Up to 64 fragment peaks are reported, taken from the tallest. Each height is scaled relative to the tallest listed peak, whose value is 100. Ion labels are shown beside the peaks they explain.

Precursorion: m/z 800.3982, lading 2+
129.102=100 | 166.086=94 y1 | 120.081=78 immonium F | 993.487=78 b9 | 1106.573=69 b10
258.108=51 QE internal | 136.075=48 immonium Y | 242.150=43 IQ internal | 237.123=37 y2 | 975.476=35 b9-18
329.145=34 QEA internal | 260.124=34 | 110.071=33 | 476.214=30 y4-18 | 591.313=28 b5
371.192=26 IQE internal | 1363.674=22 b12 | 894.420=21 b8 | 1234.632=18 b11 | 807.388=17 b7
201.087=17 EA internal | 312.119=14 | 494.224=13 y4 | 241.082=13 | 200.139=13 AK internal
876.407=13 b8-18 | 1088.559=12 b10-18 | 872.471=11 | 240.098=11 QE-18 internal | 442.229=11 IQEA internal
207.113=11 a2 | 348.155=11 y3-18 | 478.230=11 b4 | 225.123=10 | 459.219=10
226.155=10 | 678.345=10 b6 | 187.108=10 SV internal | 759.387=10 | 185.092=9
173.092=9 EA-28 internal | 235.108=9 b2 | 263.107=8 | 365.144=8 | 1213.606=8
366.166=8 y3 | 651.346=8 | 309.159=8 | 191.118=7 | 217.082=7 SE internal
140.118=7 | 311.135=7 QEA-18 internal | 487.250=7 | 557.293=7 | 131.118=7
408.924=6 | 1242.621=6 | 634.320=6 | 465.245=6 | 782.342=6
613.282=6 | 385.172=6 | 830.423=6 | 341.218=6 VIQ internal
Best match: YAKDLSESVIQEAF
Est. probability: 99%
Mods: none
Formula: C72H110N16O25
Theoretical neutral mass: 1598.7828 Da
Error: -0.6 ppm
Backbone bonds with an ion: 11 of 13
Species: Homo sapiens
Neutral mass: 1598.782 Da
Order taken from the database: Y1-A2, K3-D4

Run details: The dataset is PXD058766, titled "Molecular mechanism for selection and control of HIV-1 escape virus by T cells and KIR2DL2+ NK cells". The study's record names Homo sapiens and Human immunodeficiency virus 1. Sample details: strain: CD4.221-C*12:02; material: B lymphoblastoid cells; treatment: HIV-1 NL4-3 PolV472A infection; genotype: virus Pol V472A mutant; time: 3 days post infection; extract: HLA class I peptides (W6/32 immunoprecipitation); fraction: even fraction pool. Data were acquired on peptides that had not been treated with a protease. MS/MS acquired on Q Exactive HF.